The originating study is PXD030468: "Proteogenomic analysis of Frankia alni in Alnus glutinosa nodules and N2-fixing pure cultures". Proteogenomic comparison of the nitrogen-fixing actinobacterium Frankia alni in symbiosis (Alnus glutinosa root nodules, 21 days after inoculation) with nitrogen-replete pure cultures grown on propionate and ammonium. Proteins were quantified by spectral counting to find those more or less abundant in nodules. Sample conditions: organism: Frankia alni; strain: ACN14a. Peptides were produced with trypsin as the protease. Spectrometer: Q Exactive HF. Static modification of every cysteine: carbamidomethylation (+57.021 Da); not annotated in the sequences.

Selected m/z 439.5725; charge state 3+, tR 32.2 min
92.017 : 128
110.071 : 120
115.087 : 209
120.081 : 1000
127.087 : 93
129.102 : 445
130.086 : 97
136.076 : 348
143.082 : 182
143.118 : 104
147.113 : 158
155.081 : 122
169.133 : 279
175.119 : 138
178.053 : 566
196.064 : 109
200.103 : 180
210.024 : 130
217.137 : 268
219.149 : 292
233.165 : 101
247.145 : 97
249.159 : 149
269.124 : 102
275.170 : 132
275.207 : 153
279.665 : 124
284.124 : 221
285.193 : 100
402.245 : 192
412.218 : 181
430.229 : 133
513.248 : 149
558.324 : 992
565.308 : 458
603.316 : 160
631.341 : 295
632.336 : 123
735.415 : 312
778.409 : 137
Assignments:
m/z 147.113: y1
m/z 275.207: y2
m/z 558.324: y5
m/z 279.665: y5++
m/z 513.248: b5
m/z 129.102: y1-H2O
m/z 130.086: y1-NH3
m/z 217.137: a2
m/z 269.124: internal GPN
m/z 284.124: internal PGE
m/z 412.218: internal PGEK
m/z 120.081: imm F
Match: IMGPNFVPGEKK
Certainty: highly likely, 90%
PTMs: none | Molecular formula: C60H97N15O16S | Precursor mass error: -0.1 ppm | Intensity explained: 42% | Precursor neutral mass: 1315.696 Da | Residues the ladder does not order: I1-N5, F6-V7, P8-E10
Likely interfering peptide: AAGIYGGLR, charge 2, m/z 439.25; its peaks: b2 143.082, y1 175.119, b3 200.103, y4 402.245, y5 565.308, y7 735.415